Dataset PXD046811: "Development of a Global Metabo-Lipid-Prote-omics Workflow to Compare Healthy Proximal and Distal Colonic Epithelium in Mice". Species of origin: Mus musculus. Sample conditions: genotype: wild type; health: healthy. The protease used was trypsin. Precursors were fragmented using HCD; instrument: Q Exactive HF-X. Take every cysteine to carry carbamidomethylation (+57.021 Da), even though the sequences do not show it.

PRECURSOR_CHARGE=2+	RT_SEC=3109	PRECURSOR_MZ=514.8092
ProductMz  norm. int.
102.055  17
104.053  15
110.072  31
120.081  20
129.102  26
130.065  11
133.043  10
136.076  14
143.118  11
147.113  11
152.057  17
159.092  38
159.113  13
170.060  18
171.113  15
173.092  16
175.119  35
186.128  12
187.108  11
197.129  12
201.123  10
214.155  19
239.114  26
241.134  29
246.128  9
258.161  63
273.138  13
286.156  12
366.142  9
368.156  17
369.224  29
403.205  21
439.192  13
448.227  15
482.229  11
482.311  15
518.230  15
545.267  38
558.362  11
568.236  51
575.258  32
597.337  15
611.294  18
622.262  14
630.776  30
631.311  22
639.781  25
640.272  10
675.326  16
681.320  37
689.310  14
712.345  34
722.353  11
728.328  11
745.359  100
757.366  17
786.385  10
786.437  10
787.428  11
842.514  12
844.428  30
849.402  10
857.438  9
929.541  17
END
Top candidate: VSGNLAVIQK
Confidence: highly likely, 90%
Mods: none
Calculated mass: 1027.6026 Da
Precursor mass error: +1.2 ppm
Explained intensity: 8%
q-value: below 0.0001
From protein: Rho GTPase-activating protein 12 (Arhgap12, Q8C0D4)
Residues: 685-694
Organism: Mus musculus
Precursor neutral mass: 1027.604 Da
Ion assignments: 129.102 [y1-H2O], 147.113 [y1], 159.113 [a2], 187.108 [b2], 558.362 [y5], 842.514 [y8], 929.541 [y9]
Apparently also in the isolation window: THEAEIVEGENHTYCIR/4 at m/z 515.24, with 175.119 [y1], 239.114 [b2], 368.156 [b3], 439.192 [b4], 568.236 [b5], 611.294 [y4], 681.320 [b6], 712.345 [y5], 849.402 [y6]